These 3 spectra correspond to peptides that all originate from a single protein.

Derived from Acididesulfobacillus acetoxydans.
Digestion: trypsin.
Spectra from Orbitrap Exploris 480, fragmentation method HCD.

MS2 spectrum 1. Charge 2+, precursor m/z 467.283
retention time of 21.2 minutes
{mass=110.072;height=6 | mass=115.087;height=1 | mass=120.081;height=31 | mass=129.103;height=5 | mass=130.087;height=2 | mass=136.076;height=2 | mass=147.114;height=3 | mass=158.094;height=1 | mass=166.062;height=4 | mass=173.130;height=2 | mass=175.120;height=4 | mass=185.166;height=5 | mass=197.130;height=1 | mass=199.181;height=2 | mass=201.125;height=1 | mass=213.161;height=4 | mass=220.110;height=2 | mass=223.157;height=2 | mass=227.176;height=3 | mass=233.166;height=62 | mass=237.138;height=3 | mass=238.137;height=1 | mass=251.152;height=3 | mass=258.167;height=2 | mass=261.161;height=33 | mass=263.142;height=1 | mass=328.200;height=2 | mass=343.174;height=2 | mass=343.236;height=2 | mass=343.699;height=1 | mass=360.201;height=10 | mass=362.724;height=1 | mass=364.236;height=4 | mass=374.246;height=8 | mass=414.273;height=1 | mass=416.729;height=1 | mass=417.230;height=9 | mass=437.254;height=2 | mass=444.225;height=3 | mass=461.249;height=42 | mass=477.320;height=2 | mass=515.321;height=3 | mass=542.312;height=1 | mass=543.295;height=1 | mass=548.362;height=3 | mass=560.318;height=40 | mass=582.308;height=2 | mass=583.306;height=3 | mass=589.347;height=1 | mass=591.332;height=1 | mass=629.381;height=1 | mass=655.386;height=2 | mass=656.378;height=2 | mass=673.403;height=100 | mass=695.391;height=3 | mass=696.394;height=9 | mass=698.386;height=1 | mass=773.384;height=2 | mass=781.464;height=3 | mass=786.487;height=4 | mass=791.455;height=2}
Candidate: FILVTGGAR
ID confidence: confident
Peaks accounted for:
- imm(F), 120.081
- y_1-NH3, 158.094
- internal VT-CO, 173.130
- y_1, 175.120
- internal LV-CO, 185.166
- internal IL-CO, 199.181
- internal VT, 201.125
- internal LV, 213.161
- internal IL, 227.176
- a_2, 233.166
- b_2, 261.161
- y_7-H2O 2+, 328.200
- y_4-NH3, 343.174
- y_4, 360.201
- b_3, 374.246
- y_5-NH3, 444.225
- y_5, 461.249
- y_6-H2O, 542.312
- y_6-NH3, 543.295
- y_6, 560.318
- y_7-H2O, 655.386
- y_7-NH3, 656.378
- y_7, 673.403
- y_8, 786.487

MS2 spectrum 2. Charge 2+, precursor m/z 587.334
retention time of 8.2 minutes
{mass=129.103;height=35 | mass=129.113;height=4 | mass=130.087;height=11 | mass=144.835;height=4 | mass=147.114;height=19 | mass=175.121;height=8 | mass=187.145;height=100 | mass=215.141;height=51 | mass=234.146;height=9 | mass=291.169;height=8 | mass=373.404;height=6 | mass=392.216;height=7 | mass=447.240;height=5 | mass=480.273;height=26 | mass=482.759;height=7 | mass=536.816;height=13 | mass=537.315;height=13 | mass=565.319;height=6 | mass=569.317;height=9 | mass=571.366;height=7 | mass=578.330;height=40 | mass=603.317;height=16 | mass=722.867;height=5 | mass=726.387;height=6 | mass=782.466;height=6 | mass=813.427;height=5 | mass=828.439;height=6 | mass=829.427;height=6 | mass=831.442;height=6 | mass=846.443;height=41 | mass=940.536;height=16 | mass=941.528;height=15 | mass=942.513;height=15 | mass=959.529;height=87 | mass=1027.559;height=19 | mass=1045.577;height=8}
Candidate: TLLSRPNTGSK
ID confidence: confident
Peaks accounted for:
- y_1-H2O, 129.103
- y_1-NH3, 130.087
- y_1, 147.114
- a_2, 187.145
- b_2, 215.141
- y_2, 234.146
- y_3, 291.169
- y_4, 392.216
- y_9 2+, 480.273
- y_10 2+, 536.816
- y_10 2+ isotope, 537.315
- b_5, 571.366
- p-H2O 2+, 578.330
- y_6, 603.317
- b_7, 782.466
- y_8-H2O, 828.439
- y_8-NH3, 829.427
- y_8, 846.443
- b_9, 940.536
- y_9-H2O, 941.528
- y_9-NH3, 942.513
- y_9, 959.529
- b_10, 1027.559

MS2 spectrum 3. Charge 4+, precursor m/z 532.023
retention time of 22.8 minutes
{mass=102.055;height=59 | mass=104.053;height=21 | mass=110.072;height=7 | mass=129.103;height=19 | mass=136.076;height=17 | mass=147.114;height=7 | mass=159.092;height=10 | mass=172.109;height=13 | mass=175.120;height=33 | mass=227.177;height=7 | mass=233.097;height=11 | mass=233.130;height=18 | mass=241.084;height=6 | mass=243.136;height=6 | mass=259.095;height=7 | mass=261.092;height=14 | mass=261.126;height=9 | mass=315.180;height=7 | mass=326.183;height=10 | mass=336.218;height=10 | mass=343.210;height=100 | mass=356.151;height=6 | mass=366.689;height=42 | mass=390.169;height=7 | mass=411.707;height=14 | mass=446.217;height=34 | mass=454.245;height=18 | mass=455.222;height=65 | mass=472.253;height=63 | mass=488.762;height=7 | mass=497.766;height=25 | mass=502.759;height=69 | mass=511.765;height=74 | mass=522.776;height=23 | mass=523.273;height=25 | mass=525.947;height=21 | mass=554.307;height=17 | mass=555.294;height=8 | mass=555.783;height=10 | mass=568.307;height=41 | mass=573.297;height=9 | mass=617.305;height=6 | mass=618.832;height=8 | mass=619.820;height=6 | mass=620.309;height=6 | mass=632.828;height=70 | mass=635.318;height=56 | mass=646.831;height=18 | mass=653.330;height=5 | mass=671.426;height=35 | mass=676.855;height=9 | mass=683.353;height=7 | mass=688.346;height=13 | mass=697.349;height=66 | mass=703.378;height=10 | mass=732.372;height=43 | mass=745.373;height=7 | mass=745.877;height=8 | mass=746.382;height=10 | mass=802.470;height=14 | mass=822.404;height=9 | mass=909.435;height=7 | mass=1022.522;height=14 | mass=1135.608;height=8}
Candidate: SARPSHWSLIEEPYEPAR
ID confidence: confident
Peaks accounted for:
- imm(E), 102.055
- imm(H), 110.072
- imm(Y), 136.076
- imm(W), 159.092
- y_3 2+, 172.109
- y_1, 175.120
- internal LI, 227.177
- internal PY-CO, 233.130
- internal EE-H2O, 241.084
- internal IE, 243.136
- internal EE, 259.095
- internal PY, 261.126
- b_3, 315.180
- y_3-NH3, 326.183
- y_3, 343.210
- y_6 2+, 366.689
- internal EPY, 390.169
- b_7 2+, 411.707
- b_8-H2O 2+, 446.217
- y_4-H2O, 454.245
- b_8 2+, 455.222
- y_4, 472.253
- b_9-H2O 2+, 502.759
- b_9 2+, 511.765
- b_10 2+, 568.307
- y_5-H2O, 617.305
- b_11 2+, 632.828
- y_5, 635.318
- b_12-H2O 2+, 688.346
- b_12 2+, 697.349
- y_6, 732.372
- y_12 2+, 745.373
- b_13 2+, 745.877
- b_13 2+ isotope, 746.382
- b_7, 822.404
- b_8, 909.435
- b_9, 1022.522
- b_10, 1135.608

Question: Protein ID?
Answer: Adenosylcobinamide kinase (DEACI_2454, A0A8S0Y384).

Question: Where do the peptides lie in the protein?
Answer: FILVTGGAR (4-12), SARPSHWSLIEEPYEPAR (52-69), TLLSRPNTGSK (196-206).

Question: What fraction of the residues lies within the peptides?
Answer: A total of 38 of 211 residues (18%).